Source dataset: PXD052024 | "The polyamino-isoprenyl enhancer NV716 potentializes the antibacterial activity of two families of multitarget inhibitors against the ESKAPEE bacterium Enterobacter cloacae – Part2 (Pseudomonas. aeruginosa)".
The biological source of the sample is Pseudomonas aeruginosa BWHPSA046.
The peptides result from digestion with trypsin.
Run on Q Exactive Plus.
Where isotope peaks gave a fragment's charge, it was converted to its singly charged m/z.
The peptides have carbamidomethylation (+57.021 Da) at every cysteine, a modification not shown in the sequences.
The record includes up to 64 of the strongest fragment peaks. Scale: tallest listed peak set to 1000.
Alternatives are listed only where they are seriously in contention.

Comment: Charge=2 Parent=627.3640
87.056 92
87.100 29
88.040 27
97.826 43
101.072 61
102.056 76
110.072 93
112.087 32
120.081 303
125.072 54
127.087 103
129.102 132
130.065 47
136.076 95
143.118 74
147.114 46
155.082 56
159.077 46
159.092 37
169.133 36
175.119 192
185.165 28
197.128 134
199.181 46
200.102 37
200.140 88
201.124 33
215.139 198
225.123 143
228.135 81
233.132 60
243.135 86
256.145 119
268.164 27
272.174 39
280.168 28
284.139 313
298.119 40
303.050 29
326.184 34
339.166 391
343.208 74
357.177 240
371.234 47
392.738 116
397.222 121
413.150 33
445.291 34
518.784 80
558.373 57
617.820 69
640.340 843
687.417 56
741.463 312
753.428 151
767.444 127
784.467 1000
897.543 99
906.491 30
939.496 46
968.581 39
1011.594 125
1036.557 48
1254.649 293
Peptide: ELNLPELK[Carbamyl]VR
How sure: 90%
Theoretical neutral mass: 1252.7139 Da
Error: -0.4 ppm
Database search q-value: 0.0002
Protein: L-glutamate/L-aspartate-binding protein (PA1342, Q9I402)
Position in protein: 78-87
Neutral mass: 1252.713 Da
Residues the ladder does not order: E1-L2, K8-V9
Fragment ions: y1 175.119, y3 445.291, y4 558.373, y5 687.417, y6 784.467, y6^2+ 392.738, y7 897.543, y8 1011.594, b2 243.135, b3 357.177, y6-17 767.444, b2-18 225.123, b3-18 339.166, a1 102.056, a2 215.139, imm N 87.056, imm R-17 112.087